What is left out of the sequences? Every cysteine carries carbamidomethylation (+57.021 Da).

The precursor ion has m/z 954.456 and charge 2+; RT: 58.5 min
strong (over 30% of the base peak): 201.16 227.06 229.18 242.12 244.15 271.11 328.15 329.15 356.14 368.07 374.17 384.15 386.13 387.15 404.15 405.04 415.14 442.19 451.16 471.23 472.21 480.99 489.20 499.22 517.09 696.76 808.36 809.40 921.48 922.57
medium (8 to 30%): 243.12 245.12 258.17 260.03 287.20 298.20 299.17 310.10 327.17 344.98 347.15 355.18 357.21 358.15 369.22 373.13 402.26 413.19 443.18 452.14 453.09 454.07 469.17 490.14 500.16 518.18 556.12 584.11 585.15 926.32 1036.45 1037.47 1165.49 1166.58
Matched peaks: 451.16 y3, 808.36 y6, 921.48 y7, 1036.45 y8, 1165.49 y9, 696.76 y11++, 260.03 b3, 347.15 b4, 404.15 b5, 517.09 b6, 386.13 b5-H2O, 499.22 b6-H2O, 489.20 a6, 387.15 b5-H2O isotope, 405.04 b5 isotope, 452.14 y3 isotope, 500.16 b6-H2O isotope, 518.18 b6 isotope
Potential peptides:
1. DSGSGIPEEDLPFIFER [confident]
Modifications: none
Monoisotopic mass: 1906.8949 Da
Explained intensity: 38%
Backbone bonds with an ion: 9 of 16
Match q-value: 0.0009
Protein match: Sensor histidine kinase ResE (resE, P35164)
Residues: 520-536
Observed mass: 1906.897 Da

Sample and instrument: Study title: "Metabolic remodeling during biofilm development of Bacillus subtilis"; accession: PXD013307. The sample originates from Bacillus subtilis subsp. subtilis NCIB 3610 = ATCC 6051 = DSM 10. Sample conditions: strain: NCIB 3610; material: pellicle biofilm cells; time: 32 h. Peptides were produced with trypsin as the protease. Fragmentation mode: HCD. Fragment masses are of low resolution, good to about 0.5 m/z.